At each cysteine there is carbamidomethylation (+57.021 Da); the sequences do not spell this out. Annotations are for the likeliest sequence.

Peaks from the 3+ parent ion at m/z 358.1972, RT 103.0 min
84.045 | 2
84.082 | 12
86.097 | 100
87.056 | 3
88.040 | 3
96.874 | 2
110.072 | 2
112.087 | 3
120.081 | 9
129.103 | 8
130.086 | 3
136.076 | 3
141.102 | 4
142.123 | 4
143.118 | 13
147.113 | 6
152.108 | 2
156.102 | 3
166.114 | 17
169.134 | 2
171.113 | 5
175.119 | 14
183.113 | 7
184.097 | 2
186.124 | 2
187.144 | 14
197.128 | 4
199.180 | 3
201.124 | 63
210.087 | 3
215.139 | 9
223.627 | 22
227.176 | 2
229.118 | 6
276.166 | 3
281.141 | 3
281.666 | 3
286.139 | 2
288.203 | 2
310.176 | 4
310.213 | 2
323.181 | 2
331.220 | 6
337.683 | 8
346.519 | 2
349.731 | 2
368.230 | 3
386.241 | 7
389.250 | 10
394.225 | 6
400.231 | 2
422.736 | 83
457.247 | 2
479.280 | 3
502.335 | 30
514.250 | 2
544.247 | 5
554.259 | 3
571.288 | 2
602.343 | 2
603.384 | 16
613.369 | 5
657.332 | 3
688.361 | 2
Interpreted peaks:
175.119,y1
331.220,y2
166.114,y2^2
223.627,y3^2
281.141,y4^2
337.683,y5^2
394.225,y6^2
422.736,y7^2
479.280,y8^2
229.118,b2
286.139,b3
544.247,y4-17
657.332,y5-17
88.040,a1
201.124,a2
143.118,internal-LG-28
171.113,internal-LG
199.180,internal-LI-28
227.176,internal-LI
86.097,immonium L/I
112.087,immonium R-17
Top hit: DLGLIDDRR
Chance of being right: 99%
Molecular formula: C44H77N15O16; Precursor error: +2.3 ppm; Neutral mass: 1071.570 Da; Stretches of unproven order: none

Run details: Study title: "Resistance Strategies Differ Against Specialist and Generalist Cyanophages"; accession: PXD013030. Conditions of this sample: organism: Synechococcus; treatment: cyanophage infection. Peptides were generated by digestion with trypsin. MS/MS on Q Exactive, fragmentation by HCD.